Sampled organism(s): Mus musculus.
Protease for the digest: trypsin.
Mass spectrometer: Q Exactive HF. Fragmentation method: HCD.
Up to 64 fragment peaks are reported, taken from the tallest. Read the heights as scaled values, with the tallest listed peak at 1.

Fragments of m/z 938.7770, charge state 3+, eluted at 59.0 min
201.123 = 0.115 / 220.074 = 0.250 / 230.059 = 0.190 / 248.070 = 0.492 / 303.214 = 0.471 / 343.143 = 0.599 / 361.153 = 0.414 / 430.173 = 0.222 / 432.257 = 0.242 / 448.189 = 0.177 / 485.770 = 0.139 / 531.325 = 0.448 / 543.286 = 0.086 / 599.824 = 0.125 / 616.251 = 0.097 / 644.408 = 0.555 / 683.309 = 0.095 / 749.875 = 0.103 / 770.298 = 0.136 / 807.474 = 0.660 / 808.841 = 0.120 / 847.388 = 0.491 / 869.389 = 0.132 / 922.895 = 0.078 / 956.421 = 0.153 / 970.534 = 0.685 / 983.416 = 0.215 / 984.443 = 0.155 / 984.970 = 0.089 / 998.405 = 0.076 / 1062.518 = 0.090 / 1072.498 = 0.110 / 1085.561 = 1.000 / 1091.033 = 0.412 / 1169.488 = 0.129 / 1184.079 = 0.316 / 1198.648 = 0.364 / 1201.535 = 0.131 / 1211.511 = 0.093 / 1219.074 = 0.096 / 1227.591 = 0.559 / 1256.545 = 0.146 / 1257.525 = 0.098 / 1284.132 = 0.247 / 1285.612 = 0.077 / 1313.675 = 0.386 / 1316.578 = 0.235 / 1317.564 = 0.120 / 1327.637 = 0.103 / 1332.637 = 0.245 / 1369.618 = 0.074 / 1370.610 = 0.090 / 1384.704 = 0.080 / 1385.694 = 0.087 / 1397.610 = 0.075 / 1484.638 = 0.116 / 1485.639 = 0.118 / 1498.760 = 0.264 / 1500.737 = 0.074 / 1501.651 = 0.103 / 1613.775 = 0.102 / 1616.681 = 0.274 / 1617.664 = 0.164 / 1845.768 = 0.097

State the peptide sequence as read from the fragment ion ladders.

Neutral mass 2813.309 Da (precursor m/z 938.7770, 3+).

y-ion series, C-terminus onward, starting at 19.018 (water plus a proton):
y2 303.214: +284.196 = a gap that fits K + R (order open)
y3 432.257: +129.043 = E
y4 531.325: +99.068 = V
y5 644.408: +113.083 = L/I
y6 807.474: +163.066 = Y
y7 970.534: +163.060 = Y
y8 1085.561: +115.027 = D
y9 1198.648: +113.087 = L/I
y10 1313.675: +115.027 = D
y11 1384.704: +71.029 = A
y? 1498.760: +114.056 = possibly N, or G + G
y? 1613.775: +115.015 = D
From the final y ion to the whole peptide (MH+): 1200.54 = a gap, left open

From the N-terminus, the b series, with one proton (1.007) as its origin:
b2 248.070: +247.063 = a gap that fits C(+57.02) + S (order open)
b3 361.153: +113.083 = L/I
b4 448.189: +87.036 = S
b? 847.388: +399.199 = a gap, left open
b? 1072.498: +225.110 = a gap that fits P + Q (order open)
b? 1201.535: +129.037 = E
b? 1316.578: +115.043 = D
b? 1501.651: +185.073 = a gap that fits A + N, or G + Q (order open)
b? 1616.681: +115.030 = D

What the steps support is <gap 247.063>LS<gap 399.199><gap 225.110>ED<gap 114.056>ADLDYYLVE<gap 284.196>; they leave the rest open. L is written for L/I.

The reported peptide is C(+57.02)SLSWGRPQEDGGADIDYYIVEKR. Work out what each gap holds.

247.063: C(+57.02)S, 247.063 by calculation
399.199: WGR, 399.202 by calculation
225.110: PQ, 225.111 by calculation
114.056: GG, 114.043 by calculation
284.196: KR, 284.196 by calculation
The peptide's calculated mass is 2813.308 Da.

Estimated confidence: 99%
Peak labels:
  201.123 internal SL
  220.074 a2
  230.059 b2-18
  248.070 b2
  303.214 y2
  343.143 b3-18
  361.153 b3
  430.173 b4-18
  432.257 y3
  448.189 b4
  485.770 y7^2+
  531.325 y4
  543.286 y8^2+
  599.824 y9^2+
  616.251 b5-18
  644.408 y5
  749.875 y13^2+
  807.474 y6
  808.841 b15^2+
  847.388 b7
  922.895 b17^2+
  970.534 y7
  1062.518 y18^2+
  1072.498 b9
  1085.561 y8
  1091.033 y19^2+
  1184.079 y20^2+
  1198.648 y9
  1201.535 b10
  1219.074 y21-17^2+
  1227.591 y21^2+
  1256.545 b22^2+
  1284.132 y22^2+
  1313.675 y10
  1316.578 b11
  1327.637 y23^2+
  1384.704 y11
  1484.638 b14-17
  1485.639 b14-17 iso1
  1498.760 y13
  1501.651 b14
  1613.775 y14
  1616.681 b15